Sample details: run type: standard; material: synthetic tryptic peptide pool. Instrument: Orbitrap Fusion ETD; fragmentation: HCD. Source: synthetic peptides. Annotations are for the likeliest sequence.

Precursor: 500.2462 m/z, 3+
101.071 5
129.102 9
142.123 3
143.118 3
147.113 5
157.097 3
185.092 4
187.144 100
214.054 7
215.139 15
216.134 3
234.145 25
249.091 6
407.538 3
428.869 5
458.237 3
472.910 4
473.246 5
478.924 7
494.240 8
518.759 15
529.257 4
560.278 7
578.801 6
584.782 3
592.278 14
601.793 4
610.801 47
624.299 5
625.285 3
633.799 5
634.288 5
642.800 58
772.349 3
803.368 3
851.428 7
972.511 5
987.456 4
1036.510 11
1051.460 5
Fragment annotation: 187.144 = a2 | 642.800 = y12^2 | 610.801 = y12-CH4SO^2 | 234.145 = y2 | 215.139 = b2 | 518.759 = y10^2 | 592.278 = y11^2 | 1036.510 = y10 | 129.102 = y1-H2O | 494.240 = parent-H2O^3 | 560.278 = y11-CH4SO^2 | 851.428 = y8 | 249.091 = int TM(+15.99) | 633.799 = y12-H2O^2 | 101.071 = Imm-Q | 624.299 = y5 | 634.288 = y12-NH3^2 | 972.511 = y10-CH4SO | 428.869 = y12^3 | 147.113 = y1 | 216.134 = y2-H2O
Shortlist:
1. TITM(+15.99)GQGGIKM(+15.99)DSK 99%
Modified residues: oxidation on M4 and oxidation on M11
Chemical formula: C60H107N17O23S2
Precursor mass error: +0.0 ppm
Bonds covered: 7 of 13
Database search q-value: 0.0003
Stretches of unproven order: T1-I2, G5-Q6, G7-I9, K10-D12